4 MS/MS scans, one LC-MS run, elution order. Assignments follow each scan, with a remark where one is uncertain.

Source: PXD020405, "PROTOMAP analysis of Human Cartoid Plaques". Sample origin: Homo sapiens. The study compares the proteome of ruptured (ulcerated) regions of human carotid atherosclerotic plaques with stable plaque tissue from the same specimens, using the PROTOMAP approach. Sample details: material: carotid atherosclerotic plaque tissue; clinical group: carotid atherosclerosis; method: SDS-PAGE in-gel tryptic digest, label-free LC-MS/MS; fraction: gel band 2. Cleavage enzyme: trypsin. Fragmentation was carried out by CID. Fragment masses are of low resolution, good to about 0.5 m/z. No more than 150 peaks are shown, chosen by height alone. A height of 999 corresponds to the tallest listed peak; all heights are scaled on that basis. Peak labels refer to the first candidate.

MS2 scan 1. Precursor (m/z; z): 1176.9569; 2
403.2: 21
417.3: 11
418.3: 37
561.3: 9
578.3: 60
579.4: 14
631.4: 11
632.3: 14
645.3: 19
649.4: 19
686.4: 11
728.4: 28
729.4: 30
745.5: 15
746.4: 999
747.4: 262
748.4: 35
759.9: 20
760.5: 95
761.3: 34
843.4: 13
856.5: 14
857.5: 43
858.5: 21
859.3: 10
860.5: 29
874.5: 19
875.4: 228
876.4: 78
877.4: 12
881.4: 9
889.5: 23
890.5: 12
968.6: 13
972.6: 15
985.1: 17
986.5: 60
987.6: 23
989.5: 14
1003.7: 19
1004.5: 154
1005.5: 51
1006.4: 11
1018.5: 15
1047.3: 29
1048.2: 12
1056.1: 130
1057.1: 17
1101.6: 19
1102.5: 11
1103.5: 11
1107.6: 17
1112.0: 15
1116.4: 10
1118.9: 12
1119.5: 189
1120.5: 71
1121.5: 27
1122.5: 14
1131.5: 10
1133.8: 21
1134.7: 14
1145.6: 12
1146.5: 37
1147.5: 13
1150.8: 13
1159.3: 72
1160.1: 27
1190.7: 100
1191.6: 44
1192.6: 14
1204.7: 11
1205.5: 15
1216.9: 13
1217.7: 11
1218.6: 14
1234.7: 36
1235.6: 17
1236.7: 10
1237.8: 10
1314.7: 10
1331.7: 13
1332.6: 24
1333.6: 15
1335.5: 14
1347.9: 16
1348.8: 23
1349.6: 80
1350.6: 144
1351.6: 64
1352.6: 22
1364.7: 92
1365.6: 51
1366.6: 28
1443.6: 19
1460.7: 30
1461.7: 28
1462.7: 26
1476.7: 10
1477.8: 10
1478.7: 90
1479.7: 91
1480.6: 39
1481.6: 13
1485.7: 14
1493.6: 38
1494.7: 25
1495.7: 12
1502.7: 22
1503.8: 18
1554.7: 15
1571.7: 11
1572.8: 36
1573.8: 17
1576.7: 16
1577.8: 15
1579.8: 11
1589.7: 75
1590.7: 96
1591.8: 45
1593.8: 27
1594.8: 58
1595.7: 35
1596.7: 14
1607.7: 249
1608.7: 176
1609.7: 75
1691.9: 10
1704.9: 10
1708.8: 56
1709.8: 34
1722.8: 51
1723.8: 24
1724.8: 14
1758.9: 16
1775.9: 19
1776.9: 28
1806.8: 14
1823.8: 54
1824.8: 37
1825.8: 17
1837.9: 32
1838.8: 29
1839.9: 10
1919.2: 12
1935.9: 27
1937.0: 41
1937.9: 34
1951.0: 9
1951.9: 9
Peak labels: no assignments
Assignment: none found

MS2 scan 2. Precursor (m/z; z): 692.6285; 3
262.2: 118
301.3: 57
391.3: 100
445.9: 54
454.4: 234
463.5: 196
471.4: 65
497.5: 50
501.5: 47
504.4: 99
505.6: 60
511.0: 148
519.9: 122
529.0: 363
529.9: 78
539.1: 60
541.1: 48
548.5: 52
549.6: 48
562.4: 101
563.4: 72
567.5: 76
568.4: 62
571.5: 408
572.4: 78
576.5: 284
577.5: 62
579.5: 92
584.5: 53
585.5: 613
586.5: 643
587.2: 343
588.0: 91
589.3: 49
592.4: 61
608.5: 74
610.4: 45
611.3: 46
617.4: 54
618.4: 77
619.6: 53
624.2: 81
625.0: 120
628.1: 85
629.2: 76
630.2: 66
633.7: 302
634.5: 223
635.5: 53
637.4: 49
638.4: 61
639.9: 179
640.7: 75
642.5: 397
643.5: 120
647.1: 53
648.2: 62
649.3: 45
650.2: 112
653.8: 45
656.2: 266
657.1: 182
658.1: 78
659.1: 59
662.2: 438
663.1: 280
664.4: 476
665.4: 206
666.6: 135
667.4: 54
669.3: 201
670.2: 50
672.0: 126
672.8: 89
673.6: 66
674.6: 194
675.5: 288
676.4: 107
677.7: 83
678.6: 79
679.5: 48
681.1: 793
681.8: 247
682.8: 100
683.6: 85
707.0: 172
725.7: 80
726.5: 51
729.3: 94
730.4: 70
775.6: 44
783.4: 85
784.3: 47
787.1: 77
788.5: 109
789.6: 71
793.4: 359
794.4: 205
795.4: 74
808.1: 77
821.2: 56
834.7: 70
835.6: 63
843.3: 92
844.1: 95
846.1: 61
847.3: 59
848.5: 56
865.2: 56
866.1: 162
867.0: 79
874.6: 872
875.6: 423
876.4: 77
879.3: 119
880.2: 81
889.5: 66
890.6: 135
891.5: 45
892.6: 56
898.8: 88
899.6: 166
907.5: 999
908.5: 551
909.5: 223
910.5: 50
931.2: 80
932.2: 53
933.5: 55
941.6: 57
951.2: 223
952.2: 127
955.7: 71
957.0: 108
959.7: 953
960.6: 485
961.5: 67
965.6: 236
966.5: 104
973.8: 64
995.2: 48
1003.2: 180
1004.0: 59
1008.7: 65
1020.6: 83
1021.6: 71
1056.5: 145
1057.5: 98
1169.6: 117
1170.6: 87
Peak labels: y2 at 262.2, y3 at 391.3, y4 at 504.4, y5 at 664.4, y6 at 793.4, y7 at 907.5, y7^2 at 454.4, y8 at 1020.6, y8^2 at 511.0, y10^2 at 639.9, y12^2 at 788.5, y14^2 at 874.6, y15^2 at 931.2, y16^2 at 959.7, y17^2 at 1003.2, b7 at 638.4, b10 at 1056.5, b10^2 at 529.0, b11 at 1169.6, b11^2 at 585.5, b12^2 at 642.5, b13^2 at 707.0, b15^2 at 843.3, b17^2 at 965.6, b11-H2O^2 at 576.5, y5+i at 665.4, y6+i at 794.4, y7+i at 908.5, b10+i at 1057.5, b11+i at 1170.6
Assignment: ASGLGDHC[+57.0215]ED[+14.0157]INEC[+57.0215]LEDK
Estimated confidence: 0.30
Other contenders: ASGLGDHC[+57.0215]E[+14.0157]DINEC[+57.0215]LEDK, probability 0.30; ASGLGD[+14.0157]HC[+57.0215]EDINEC[+57.0215]LEDK, probability 0.25
Localization is not certain.

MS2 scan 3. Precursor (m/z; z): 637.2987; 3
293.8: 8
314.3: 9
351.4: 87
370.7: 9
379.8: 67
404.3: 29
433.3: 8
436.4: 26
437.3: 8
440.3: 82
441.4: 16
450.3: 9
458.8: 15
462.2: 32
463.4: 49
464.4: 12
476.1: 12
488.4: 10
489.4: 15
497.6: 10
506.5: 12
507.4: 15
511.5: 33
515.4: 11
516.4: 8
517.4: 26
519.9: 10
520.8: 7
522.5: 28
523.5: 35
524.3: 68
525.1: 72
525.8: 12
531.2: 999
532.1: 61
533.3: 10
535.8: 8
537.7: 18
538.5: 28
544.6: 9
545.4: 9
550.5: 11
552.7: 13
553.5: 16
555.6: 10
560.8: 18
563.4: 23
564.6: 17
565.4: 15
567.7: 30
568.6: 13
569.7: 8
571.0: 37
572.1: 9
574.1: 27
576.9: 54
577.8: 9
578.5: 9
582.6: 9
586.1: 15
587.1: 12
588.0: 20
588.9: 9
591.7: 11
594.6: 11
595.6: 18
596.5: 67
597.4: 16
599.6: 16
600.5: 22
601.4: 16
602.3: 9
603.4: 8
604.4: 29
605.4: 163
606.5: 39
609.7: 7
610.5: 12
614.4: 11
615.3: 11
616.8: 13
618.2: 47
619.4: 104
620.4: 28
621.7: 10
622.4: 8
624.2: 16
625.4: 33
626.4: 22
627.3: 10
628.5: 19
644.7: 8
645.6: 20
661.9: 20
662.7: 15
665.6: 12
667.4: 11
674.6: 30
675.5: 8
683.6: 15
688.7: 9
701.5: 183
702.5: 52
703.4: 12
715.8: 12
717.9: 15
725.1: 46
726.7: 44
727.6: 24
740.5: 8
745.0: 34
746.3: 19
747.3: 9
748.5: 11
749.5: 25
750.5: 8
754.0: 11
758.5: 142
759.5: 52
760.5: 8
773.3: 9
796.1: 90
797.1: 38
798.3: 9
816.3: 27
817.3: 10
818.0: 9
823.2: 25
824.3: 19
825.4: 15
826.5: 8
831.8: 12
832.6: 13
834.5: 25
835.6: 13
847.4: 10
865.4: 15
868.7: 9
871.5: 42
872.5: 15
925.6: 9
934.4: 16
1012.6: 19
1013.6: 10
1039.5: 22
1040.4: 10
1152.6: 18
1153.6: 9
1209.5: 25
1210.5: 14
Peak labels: y3 at 404.3, y4 at 517.4, y5 at 604.4, y6 at 701.5, y6^2 at 351.4, y7 at 758.5, y8 at 871.5, y8^2 at 436.4, y9^2 at 523.5, y10^2 at 574.1, y12^2 at 674.6, y13^2 at 725.1, b4 at 462.2, b5 at 563.4, b9 at 1039.5, b10^2 at 576.9, b11 at 1209.5, b11^2 at 605.4, y6+i at 702.5, y7+i at 759.5, y8+i at 872.5, b9+i at 1040.4, b11+i at 1210.5
Assignment: SC[+57.0215]DVTSNTC[+71.0371]LGPSIQTR
Estimated confidence: 0.75

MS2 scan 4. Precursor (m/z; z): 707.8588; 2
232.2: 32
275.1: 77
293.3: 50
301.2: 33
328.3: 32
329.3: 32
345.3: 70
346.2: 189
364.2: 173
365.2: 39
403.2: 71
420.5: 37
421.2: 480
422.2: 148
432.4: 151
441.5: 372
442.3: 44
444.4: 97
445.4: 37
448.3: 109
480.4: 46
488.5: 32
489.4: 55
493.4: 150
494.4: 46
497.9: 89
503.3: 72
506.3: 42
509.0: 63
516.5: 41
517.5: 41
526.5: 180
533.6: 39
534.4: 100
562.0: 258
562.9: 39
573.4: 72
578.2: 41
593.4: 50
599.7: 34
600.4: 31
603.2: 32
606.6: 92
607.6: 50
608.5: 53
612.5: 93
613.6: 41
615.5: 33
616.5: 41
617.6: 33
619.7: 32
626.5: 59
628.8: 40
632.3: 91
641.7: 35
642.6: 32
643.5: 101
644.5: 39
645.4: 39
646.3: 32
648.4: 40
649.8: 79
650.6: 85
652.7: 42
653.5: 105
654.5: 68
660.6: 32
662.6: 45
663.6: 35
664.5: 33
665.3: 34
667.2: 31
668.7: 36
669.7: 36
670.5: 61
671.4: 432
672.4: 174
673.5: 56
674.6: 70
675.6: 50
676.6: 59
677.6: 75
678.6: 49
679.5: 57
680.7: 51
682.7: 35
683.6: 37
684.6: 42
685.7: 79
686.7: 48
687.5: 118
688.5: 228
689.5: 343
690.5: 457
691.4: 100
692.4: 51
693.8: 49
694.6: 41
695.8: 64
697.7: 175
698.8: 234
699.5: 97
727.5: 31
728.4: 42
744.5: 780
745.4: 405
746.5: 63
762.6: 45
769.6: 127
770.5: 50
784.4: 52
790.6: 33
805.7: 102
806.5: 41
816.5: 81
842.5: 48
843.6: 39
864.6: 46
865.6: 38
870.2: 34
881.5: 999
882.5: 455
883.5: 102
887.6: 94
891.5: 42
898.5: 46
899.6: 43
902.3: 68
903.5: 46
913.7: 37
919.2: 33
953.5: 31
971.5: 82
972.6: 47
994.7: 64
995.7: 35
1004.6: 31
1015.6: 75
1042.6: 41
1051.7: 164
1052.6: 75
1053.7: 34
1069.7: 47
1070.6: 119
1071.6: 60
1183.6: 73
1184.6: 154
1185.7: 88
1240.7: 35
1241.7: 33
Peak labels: y2 at 232.2, y3 at 345.3, y4 at 444.4, y5 at 573.4, y6 at 687.5, y7 at 744.5, y8 at 881.5, y8^2 at 441.5, y9 at 994.7, y9^2 at 497.9, y10 at 1051.7, y10^2 at 526.5, y11^2 at 562.0, y12^2 at 612.5, b2 at 293.3, b3 at 364.2, b4 at 421.2, b5 at 534.4, b6 at 671.4, b7 at 728.4, b8 at 842.5, b9 at 971.5, b10 at 1070.6, b11 at 1183.6, b12 at 1240.7, y3-NH3 at 328.3, y7-NH3 at 727.5, b2-H2O at 275.1, b3-H2O at 346.2, b4-H2O at 403.2, b9-H2O at 953.5, a5 at 506.3, prec-H2O^2 at 698.8, b3+i at 365.2, b4+i at 422.2, y4+i at 445.4, b6+i at 672.4, y7+i at 745.4, y8+i at 882.5, b9+i at 972.6, y9+i at 995.7, b10+i at 1071.6, b12+i at 1241.7
Assignment: [+27.9949]-YTAGIHGNEVLGR
Estimated confidence: 0.85
PTMs: formylation on the N-terminus
Formula: C61H95N19O20
Precursor mass error: +2.1 ppm
Intensity explained: 51%
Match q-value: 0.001
Order not shown by the fragments: none